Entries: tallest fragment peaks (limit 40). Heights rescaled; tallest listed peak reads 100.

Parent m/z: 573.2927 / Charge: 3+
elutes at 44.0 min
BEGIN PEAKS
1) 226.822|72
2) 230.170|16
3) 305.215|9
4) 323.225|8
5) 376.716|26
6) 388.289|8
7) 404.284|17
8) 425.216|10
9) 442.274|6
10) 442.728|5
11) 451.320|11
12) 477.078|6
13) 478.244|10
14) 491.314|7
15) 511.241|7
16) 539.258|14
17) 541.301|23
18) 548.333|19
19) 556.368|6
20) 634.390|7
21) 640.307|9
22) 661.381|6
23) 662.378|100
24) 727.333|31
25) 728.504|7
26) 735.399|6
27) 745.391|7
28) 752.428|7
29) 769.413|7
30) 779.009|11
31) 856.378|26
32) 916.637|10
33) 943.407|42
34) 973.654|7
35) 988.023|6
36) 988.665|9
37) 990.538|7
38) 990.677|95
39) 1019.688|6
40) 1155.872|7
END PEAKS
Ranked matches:
1. [+304.2071]-VSGNISESTNSYR | 99%
Modified residues: a TMTpro tag on the N-terminus | Formula: C65[13C]7H117N19[15N]2O27 | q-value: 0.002 | Source protein: Uncharacterized protein (Bd3850, Q6MGS2)
What each peak is:
BEGIN PEAKS
1) 226.822|72 (unassigned)
2) 230.170|16 (unassigned)
3) 305.215|9 (cleaved tag)
4) 323.225|8 (unassigned)
5) 376.716|26 (unassigned)
6) 388.289|8 (unassigned)
7) 404.284|17 (b1)
8) 425.216|10 (y3)
9) 442.274|6 (unassigned)
10) 442.728|5 (unassigned)
11) 451.320|11 (unassigned)
12) 477.078|6 (unassigned)
13) 478.244|10 (unassigned)
14) 491.314|7 (b2)
15) 511.241|7 (unassigned)
16) 539.258|14 (y4)
17) 541.301|23 (unassigned)
18) 548.333|19 (b3)
19) 556.368|6 (unassigned)
20) 634.390|7 (unassigned)
21) 640.307|9 (y5)
22) 661.381|6 (unassigned)
23) 662.378|100 (b4)
24) 727.333|31 (y6)
25) 728.504|7 (unassigned)
26) 735.399|6 (unassigned)
27) 745.391|7 (unassigned)
28) 752.428|7 (unassigned)
29) 769.413|7 (unassigned)
30) 779.009|11 (unassigned)
31) 856.378|26 (y7)
32) 916.637|10 (unassigned)
33) 943.407|42 (y8)
34) 973.654|7 (unassigned)
35) 988.023|6 (unassigned)
36) 988.665|9 (unassigned)
37) 990.538|7 (unassigned)
38) 990.677|95 (unassigned)
39) 1019.688|6 (unassigned)
40) 1155.872|7 (unassigned)
END PEAKS

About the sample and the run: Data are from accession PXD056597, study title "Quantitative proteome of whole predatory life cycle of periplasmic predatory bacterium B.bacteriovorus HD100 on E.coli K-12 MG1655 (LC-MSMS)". The biological source of the sample is Bdellovibrio bacteriovorus HD100. Proteins were cut into peptides with trypsin. Measurements were performed with Orbitrap Fusion Lumos as the instrument.